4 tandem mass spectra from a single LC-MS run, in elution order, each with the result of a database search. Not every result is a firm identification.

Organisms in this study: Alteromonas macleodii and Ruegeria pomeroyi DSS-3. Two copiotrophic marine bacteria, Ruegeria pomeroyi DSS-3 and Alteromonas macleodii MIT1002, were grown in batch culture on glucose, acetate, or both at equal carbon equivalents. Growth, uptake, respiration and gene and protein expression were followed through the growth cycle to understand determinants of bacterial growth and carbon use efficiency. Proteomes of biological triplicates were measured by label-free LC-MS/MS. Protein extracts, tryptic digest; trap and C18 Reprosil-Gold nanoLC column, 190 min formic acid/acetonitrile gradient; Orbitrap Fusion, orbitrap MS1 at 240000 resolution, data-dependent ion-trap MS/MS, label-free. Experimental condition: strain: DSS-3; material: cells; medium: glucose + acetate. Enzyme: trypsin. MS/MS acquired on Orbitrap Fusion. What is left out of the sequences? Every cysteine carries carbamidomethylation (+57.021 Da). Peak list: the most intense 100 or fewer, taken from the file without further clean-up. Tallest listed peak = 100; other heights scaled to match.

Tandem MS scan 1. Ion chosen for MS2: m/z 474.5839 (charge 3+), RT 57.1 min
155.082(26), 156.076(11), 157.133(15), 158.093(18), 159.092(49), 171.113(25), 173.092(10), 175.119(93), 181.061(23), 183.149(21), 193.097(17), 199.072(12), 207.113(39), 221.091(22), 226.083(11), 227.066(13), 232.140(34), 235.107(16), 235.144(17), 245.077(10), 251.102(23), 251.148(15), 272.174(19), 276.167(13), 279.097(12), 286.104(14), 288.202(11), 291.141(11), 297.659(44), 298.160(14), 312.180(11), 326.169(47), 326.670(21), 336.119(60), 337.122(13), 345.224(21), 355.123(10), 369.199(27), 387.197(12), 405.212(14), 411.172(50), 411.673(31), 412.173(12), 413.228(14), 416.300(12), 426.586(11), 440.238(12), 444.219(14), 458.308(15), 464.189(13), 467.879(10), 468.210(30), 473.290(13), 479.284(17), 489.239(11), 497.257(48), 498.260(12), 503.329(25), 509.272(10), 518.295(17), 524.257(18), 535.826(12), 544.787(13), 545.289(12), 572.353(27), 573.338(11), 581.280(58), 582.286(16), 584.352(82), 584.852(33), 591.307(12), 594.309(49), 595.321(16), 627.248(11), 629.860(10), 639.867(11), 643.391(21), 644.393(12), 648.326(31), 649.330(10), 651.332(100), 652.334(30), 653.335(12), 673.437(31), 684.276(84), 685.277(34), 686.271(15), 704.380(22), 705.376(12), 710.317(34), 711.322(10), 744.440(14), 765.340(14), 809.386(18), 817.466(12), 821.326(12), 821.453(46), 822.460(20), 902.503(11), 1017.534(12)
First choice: not identified

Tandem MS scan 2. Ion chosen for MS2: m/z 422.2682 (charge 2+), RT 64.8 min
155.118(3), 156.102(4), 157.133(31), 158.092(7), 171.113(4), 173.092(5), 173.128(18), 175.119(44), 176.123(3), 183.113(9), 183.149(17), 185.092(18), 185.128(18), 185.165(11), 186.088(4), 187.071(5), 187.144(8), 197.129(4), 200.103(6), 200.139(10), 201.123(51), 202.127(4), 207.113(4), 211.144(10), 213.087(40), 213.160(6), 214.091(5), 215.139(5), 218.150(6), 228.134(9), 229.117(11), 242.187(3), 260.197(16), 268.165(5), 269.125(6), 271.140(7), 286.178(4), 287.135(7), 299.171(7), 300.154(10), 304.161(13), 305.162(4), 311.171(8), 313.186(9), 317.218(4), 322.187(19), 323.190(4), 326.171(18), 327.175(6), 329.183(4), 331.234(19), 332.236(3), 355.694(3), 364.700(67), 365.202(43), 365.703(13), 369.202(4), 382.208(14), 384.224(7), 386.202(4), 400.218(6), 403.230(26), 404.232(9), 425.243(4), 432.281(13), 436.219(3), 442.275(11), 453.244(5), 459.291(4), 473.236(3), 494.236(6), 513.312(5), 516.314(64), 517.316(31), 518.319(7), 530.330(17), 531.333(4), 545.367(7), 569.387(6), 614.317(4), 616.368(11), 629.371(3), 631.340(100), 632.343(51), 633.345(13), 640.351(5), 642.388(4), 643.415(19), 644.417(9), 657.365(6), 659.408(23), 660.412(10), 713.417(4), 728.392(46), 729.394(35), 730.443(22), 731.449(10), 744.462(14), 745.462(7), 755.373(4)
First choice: LANLTALK
ID confidence: strong
Formula: C38H70N10O11
Error: -0.8 ppm
Cleavages seen: 6 of 7
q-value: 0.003
Fragment matches: y(2) (260.197) | y(3) (331.234) | y(4) (432.281) | y(5) (545.367) | y(6) (659.408) | y(7) (730.443) | b(2) (185.128) | b(3) (299.171) | y(2)-18 (242.187) | y(6)-17 (642.388) | y(7)-17 (713.417) | a(2) (157.133) | y(3) iso1 (332.236) | y(6) iso1 (660.412) | y(7) iso1 (731.449)
Likely co-fragmented peptide: LPDLVER [z=2] - y(1) (175.119) | b(2) (211.144) | y(2) (304.161) | b(3) (326.171) | y(3) (403.230) | y(4) (516.314) | y(5) (631.340) | y(6) (728.392)

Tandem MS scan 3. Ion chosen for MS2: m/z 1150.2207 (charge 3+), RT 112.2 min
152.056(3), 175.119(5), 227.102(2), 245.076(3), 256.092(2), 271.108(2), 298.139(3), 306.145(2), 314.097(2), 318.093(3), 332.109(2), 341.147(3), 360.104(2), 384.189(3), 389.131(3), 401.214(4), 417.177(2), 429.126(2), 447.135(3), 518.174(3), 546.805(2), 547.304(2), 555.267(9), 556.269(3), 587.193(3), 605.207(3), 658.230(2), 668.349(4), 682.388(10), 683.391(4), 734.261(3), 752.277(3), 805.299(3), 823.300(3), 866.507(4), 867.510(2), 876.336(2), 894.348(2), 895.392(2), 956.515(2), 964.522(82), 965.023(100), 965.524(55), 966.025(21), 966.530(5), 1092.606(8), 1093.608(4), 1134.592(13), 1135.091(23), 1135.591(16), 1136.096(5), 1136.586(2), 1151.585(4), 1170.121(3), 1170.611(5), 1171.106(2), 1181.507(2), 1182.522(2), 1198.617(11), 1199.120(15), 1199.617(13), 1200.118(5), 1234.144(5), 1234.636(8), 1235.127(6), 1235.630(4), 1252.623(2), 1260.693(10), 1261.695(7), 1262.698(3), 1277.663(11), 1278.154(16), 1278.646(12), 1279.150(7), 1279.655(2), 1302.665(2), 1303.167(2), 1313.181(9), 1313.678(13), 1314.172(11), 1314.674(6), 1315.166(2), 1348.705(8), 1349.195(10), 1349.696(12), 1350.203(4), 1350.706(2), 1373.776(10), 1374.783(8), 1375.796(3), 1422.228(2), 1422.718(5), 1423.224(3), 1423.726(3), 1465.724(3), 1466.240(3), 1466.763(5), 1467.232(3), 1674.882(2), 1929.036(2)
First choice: none found
Seems to contain ions of: ASDDESFAASAGAPQDPRWDLPAPEALPALPER [z=3] - y(1) (175.119) | b(4) (389.131) | y(3) (401.214) | b(5) (518.174) | b(6) (605.207) | y(6) (682.388) | b(7) (752.277) | y(8) (866.507) | b(9) (894.348) | y(10) (1092.606) | y(12) (1260.693) | y(13) (1373.776) | y(15) (1674.882)

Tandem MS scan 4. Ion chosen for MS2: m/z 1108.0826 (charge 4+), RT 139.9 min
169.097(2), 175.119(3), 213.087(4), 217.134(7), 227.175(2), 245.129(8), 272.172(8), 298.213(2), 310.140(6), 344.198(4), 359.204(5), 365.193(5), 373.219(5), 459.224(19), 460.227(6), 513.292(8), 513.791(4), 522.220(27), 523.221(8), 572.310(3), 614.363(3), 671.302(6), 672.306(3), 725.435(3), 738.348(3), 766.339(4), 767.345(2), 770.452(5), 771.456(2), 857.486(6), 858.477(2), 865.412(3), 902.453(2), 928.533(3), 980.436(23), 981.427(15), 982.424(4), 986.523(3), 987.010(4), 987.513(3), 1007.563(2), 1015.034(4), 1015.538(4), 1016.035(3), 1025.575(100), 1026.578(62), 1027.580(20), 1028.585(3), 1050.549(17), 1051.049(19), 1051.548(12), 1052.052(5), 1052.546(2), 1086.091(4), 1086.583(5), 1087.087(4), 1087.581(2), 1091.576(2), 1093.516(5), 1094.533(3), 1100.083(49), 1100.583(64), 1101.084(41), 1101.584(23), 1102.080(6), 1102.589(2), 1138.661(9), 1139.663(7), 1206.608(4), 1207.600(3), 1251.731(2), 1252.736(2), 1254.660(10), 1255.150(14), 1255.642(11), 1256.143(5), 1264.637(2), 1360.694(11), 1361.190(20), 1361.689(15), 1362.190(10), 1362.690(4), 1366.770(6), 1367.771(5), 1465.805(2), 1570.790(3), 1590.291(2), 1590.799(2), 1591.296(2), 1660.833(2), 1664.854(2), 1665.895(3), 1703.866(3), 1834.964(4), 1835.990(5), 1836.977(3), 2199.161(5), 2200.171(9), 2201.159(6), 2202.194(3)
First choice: no confident match